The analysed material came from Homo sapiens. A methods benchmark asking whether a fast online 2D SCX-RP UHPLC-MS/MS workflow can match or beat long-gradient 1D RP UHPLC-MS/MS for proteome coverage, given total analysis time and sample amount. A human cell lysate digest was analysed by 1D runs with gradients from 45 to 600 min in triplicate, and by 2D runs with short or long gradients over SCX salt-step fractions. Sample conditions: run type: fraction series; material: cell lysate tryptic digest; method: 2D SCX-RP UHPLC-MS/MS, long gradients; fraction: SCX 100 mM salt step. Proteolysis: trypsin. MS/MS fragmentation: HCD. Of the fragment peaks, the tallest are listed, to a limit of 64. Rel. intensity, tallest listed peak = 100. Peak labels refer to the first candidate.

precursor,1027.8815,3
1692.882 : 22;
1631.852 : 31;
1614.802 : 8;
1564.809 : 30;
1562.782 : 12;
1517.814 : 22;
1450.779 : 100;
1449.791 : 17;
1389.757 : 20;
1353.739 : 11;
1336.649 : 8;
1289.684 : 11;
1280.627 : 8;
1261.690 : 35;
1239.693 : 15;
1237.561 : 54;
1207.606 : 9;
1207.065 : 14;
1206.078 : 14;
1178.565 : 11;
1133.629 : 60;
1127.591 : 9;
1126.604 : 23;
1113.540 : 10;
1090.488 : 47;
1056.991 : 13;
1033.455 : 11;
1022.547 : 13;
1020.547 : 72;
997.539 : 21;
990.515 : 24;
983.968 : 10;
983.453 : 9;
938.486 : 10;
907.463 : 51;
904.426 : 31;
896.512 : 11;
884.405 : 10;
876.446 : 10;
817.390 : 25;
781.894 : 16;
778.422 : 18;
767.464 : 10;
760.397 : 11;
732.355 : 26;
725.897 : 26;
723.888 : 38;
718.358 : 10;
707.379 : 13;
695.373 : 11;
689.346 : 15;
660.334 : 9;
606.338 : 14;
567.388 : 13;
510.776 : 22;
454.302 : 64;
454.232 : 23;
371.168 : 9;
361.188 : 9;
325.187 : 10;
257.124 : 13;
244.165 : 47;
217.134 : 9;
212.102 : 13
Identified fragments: y2 +PK at 244.17, y4 +PL at 454.30, y5 +L at 567.39, y7 +EA at 767.46, y8 +E at 896.51, y9 +T at 997.54, y10 +Q[+0.9840] at 1126.60, y11 +L at 1239.69, y12 +N at 1353.74, y13 +P at 1450.78, y13 2+ at 725.90, y14 +N at 1564.81, y16 +GA at 1692.88, b6 at 606.34, b7 +T at 707.38, b8 +A at 778.42, b9 +E at 907.46, b9 2+ at 454.23, b10 +L at 1020.55, b10 2+ at 510.78, b11 +L at 1133.63, b12 +Q at 1261.69, b13 +Q at 1389.76, b13 2+ at 695.37, b14 2+ +G at 723.89, b15 +A at 1517.81, b16 +N at 1631.85, y19-H2O 2+ at 1022.55, b8-H2O at 760.40, b16-NH3 at 1614.80, internal NP at 212.10, internal QQ at 257.12, internal PNL at 325.19, internal QGAN at 371.17
ID: HGLANLTAELLQQGANPNLQ[+0.9840]TEEALPLPK - 0.99
Elemental formula: C135H221N37O45 | Intensity explained: 66% | Protein match: Rabankyrin-5 (ANKFY1, Q9P2R3) | Residues the ladder does not order: H1-L6, E23-A24, P26-L27, P28-K29